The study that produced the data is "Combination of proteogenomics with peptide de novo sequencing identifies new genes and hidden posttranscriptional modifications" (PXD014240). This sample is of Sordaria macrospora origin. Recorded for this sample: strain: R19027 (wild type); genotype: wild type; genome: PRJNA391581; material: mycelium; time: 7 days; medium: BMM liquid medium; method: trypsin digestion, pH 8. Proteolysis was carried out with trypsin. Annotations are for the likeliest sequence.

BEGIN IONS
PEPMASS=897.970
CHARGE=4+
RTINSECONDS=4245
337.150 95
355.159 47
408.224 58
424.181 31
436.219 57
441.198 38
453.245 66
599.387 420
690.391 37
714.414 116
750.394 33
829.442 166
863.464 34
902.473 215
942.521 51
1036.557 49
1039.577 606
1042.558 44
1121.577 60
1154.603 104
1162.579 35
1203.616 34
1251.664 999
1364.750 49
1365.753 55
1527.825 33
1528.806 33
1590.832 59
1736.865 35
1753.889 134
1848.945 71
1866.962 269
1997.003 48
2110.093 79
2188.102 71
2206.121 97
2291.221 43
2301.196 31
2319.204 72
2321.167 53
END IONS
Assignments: 599.387 (y5) | 714.414 (y6 +D) | 829.442 (y7 +D) | 942.521 (y8 +I) | 1039.577 (y9 +P) | 1154.603 (y10 +D) | 1251.664 (y11 +P) | 1364.750 (y12 +L) | 355.159 (b4-NH3) | 453.245 (b5-H2O) | 863.464 (b9-NH3) | 1203.616 (b12-H2O) | 2321.167 (b23-NH3) | 441.198 (int. DPID) | 1365.753 (y12 iso1)
Candidate: QVGSVPVGRPQ(deam)DSAKPGEGTIYLPDPIDDPTLIR, probability 35% or QVGSVPVGRPQDSAKPGEGTIYLPDPIDDPTLIR isolated at M+1, probability 30% or QVGSVPVGR(cit)PQDSAKPGEGTIYLPDPIDDPTLIR, probability 10%
Precursor neutral mass: 3587.851 Da